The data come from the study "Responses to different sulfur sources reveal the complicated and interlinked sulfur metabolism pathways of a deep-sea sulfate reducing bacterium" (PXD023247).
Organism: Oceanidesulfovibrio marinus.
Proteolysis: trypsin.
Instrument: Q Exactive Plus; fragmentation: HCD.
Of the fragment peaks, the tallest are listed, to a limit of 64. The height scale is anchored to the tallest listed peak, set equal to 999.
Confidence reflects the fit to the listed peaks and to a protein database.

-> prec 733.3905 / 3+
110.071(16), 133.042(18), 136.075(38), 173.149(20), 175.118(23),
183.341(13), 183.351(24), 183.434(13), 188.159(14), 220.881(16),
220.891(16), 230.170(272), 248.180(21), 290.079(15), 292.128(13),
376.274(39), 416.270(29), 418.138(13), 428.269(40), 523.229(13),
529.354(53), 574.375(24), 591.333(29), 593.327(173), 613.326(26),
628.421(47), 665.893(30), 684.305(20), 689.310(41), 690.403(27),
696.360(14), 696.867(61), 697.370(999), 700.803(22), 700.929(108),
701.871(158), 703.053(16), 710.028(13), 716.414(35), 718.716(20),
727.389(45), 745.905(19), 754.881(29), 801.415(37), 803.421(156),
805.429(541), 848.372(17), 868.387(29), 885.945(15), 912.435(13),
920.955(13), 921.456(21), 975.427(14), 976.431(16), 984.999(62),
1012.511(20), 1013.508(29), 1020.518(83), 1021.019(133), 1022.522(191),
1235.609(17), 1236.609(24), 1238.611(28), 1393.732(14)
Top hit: [TMT6plex]-PTYVDPAK[TMT6plex]C[Carbamidomethyl]DGC[Carbamidomethyl]K[TMT6plex]
Estimated probability: 0.99
PTMs: a TMT 6/10/11-plex tag on the N-terminus, a TMT 6/10/11-plex tag on K8, carbamidomethylation on C9, carbamidomethylation on C12 and a TMT 6/10/11-plex tag on K13 | Elemental formula: C87[13C]12H159N20[15N]3O28S2 | Calculated mass: 2197.1480 Da | Error: +0.8 ppm | Share of listed intensity explained: 62% | Measured neutral mass: 2197.150 Da | Order taken from the database: P1-T2, P6-A7, G11-C12
Fragment assignments: y8²⁺ 697.370; b5 805.429; tag ion 230.170; y3 593.327; b10²⁺ 803.421; p-H2O³⁺ 727.389; b2 428.269; y1 376.274; imm. Y 136.075; int PAK[TMT6plex]C[Carbamidomethyl]D 801.415; b8²⁺ 665.893; b3 591.333; y9²⁺ 754.881; y5 868.387; b4 690.403; y6²⁺ 613.326; b9²⁺ 745.905; imm. C(cam) 133.042; y11²⁺ 885.945; y8 1393.732